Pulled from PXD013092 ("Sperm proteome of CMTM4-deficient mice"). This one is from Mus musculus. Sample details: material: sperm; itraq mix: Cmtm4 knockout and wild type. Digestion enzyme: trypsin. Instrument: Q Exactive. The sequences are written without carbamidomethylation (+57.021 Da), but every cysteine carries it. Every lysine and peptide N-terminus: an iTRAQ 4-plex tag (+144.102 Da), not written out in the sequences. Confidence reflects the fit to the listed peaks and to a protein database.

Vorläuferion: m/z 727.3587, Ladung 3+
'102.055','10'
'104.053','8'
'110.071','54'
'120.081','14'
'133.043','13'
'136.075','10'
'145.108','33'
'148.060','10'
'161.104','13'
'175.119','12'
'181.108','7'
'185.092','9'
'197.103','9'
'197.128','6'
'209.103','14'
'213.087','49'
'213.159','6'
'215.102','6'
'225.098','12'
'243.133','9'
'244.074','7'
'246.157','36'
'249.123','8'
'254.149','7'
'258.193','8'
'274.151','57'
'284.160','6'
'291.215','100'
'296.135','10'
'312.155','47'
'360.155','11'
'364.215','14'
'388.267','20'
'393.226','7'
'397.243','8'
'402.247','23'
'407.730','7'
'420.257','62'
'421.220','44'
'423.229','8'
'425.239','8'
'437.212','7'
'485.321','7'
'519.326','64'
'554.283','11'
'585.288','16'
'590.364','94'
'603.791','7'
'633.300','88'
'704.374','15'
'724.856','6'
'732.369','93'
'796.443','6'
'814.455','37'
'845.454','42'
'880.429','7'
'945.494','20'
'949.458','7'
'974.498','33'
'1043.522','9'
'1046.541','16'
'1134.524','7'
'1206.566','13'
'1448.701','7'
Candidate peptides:
1. EFPDVLECTMSHAVEK, probability 99%
Formula: C89[13C]6H150N22[15N]2O30S2
Calculated mass: 2179.0533 Da
Mass error: +0.4 ppm
Intensity explained: 89%
Cleavages seen: 14 of 15
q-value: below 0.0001
From protein: Glutamate--cysteine ligase regulatory subunit (Gclm, O09172)
Residues: 65-80
Protein's organism: Mus musculus
Stretches of unproven order: P3-D4
Marked peaks:
- y1, 291.215
- y4, 590.364
- b5, 732.369
- b4, 633.300
- y3, 519.326
- y2, 420.257
- b1, 274.151
- Imm-H, 110.071
- internal PD, 213.087
- internal PDV, 312.155
- b2, 421.220
- b6, 845.454
- y6, 814.455
- a1, 246.157
- tag ion, 145.108
- b7, 974.498
- y2-H2O, 402.247
- y7, 945.494
- y8, 1046.541
- a5, 704.374
- y5^2, 364.215
- Imm-F, 120.081
- internal HA, 209.103
- y9, 1206.566
- Imm-C(cam), 133.043
- internal SH, 225.098
- internal FPD, 360.155
- internal PDVLE, 554.283
- internal SHA, 296.135
- Imm-E, 102.055
- internal SH-CO, 197.103
- internal LE, 243.133
- internal PD-CO, 185.092
- Imm-M, 104.053
- internal PDVL, 425.239
- y6^2, 407.730
- b8, 1134.524
- internal HAVE, 437.212
- internal HA-CO, 181.108
- a2, 393.226
- y9^2, 603.791
- y11, 1448.701
- y14^2, 880.429
- y6-H2O, 796.443
- internal VL, 213.159
- y11^2, 724.856
- internal DV, 215.102